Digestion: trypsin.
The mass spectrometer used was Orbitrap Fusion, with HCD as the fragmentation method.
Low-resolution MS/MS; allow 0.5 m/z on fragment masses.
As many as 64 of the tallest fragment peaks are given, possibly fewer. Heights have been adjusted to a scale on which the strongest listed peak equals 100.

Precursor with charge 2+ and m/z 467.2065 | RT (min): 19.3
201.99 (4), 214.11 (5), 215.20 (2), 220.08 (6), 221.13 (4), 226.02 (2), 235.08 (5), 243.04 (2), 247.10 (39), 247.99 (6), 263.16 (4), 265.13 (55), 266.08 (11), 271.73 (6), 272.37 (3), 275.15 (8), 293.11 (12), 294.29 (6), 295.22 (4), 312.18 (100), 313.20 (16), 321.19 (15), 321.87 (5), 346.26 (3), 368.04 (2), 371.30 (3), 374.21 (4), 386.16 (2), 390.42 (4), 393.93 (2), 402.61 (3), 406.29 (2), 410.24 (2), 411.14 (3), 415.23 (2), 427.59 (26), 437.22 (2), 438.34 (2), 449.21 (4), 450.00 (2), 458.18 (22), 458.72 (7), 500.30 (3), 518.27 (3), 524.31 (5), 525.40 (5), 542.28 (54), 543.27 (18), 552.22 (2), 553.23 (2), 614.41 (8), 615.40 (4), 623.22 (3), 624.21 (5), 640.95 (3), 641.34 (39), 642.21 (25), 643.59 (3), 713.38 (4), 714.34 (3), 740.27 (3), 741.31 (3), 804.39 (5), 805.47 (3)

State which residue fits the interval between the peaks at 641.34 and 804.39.
The match is tyrosine (Y): gap 163.05, residue mass 163.06.

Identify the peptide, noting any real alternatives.
1. EYVDDHR (confidence 99%)

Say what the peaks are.
a2 = 265.13, b2-H2O = 275.15, b2 = 293.11, y2 = 312.18, y5++ = 321.19, b3-H2O = 374.21, y3-NH3 = 410.24, parent-H2O++ = 458.18, y4-H2O = 524.31, y4 = 542.28, y4 M+1 = 543.27, y5 = 641.34, y6 = 804.39, y6 M+1 = 805.47

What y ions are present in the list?
y2, y4, y5 and y6.

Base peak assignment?
The ion y2 gives the peak at m/z 312.18; it corresponds to the last 2 residues (HR), charge 1+.